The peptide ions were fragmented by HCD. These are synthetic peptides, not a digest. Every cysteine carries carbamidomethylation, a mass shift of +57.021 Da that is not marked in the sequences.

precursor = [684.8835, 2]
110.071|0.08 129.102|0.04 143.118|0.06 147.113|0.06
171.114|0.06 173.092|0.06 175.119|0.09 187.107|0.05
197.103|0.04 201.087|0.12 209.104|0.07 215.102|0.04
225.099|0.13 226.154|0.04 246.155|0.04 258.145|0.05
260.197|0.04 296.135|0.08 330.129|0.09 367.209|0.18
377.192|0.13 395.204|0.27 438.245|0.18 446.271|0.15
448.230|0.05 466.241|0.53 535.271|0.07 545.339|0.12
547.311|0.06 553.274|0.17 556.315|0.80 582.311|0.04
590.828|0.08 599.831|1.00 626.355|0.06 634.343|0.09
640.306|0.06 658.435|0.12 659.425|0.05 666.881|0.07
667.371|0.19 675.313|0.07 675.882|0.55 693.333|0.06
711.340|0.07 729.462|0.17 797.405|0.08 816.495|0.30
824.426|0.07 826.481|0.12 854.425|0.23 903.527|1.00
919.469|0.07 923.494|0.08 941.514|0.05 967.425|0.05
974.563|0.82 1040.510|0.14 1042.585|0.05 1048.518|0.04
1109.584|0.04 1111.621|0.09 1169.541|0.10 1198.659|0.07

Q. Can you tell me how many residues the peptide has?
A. Residues: 14.

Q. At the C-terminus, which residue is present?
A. It is arginine (R).

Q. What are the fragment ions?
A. 175.12 -> y1; 246.16 -> y2; 446.27 -> y4; 545.34 -> y5; 729.46 -> y7; 816.50 -> y8; 903.53 -> y9; 974.56 -> y10; 1111.62 -> y11; 556.32 -> y11++; 1198.66 -> y12; 599.83 -> y12++; 171.11 -> b2; 258.15 -> b3; 395.20 -> b4; 466.24 -> b5; 553.27 -> b6; 640.31 -> b7; 711.34 -> b8; 824.43 -> b9; 923.49 -> b10; 547.31 -> y11-H2O++; 590.83 -> y12-H2O++; 377.19 -> b4-H2O; 448.23 -> b5-H2O; 693.33 -> b8-H2O; 143.12 -> a2; 367.21 -> a4; 438.25 -> a5; 675.88 -> precursor-H2O++; 187.11 -> internal VS; 197.10 -> internal SH-CO; 209.10 -> internal HA; 225.10 -> internal SH; 296.14 -> internal SHA; 110.07 -> imm. H

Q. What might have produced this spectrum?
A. GISHASSAIVSLAR
Match confidence: near certain, 99%
Could also be: n/a

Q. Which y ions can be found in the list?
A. y1, y2, y4, y5, y7, y8, y9, y10, y11 and y12.

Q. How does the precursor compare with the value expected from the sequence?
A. A theoretical m/z of 684.8833 puts the error at +0.2 ppm.